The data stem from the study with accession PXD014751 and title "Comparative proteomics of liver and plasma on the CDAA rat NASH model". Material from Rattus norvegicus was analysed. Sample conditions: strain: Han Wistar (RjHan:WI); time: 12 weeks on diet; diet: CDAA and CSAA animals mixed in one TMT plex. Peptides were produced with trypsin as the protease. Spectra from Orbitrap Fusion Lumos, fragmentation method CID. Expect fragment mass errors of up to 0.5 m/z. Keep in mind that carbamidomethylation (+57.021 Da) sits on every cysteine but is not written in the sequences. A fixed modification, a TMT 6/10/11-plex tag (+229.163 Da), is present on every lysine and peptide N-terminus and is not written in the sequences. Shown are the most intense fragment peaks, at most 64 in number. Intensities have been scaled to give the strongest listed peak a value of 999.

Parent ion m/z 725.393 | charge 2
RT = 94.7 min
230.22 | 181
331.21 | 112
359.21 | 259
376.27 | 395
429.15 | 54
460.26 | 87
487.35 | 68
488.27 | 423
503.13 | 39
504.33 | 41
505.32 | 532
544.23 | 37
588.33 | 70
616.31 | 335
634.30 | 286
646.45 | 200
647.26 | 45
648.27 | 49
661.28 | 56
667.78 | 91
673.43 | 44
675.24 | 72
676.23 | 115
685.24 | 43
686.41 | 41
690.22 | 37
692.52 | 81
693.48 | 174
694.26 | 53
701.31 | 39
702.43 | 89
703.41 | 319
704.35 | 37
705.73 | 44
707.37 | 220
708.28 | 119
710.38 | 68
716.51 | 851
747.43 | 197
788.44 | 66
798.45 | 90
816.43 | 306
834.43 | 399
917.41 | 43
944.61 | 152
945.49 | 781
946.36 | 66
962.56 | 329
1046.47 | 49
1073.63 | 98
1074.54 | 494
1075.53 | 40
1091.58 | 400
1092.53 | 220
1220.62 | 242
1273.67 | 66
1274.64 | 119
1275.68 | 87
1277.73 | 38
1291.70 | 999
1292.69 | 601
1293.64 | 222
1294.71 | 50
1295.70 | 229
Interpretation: EEQSLEEK, high, 99%
Mods: only the fixed ones; Elemental formula: C56[13C]8H106N12[15N]2O23; Share of listed intensity explained: 62%; Backbone bonds with an ion: 7 of 7; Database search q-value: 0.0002; Protein match: Poly [ADP-ribose] polymerase (Parp14, F1LZ05); Species: Rattus norvegicus; Neutral mass: 1448.771 Da; Stretches of unproven order: none
Explained peaks: 331.21: a(1) | 359.21: b(1) | 376.27: y(1) | 460.26: a(2) | 487.35: y(2)-18 | 488.27: b(2) | 505.32: y(2) | 588.33: a(3) | 616.31: b(3) | 634.30: y(3) | 685.24: b(4)-18 | 703.41: b(4) | 704.35: b(4) 13C | 716.51: parent-18^2 | 747.43: y(4) | 788.44: a(5) | 798.45: b(5)-18 | 816.43: b(5) | 834.43: y(5) | 917.41: a(6) | 944.61: y(6)-18 | 945.49: b(6) | 946.36: b(6) 13C | 962.56: y(6) | 1046.47: a(7) | 1073.63: y(7)-18 | 1074.54: b(7) | 1075.53: b(7) 13C | 1091.58: y(7) | 1092.53: y(7) 13C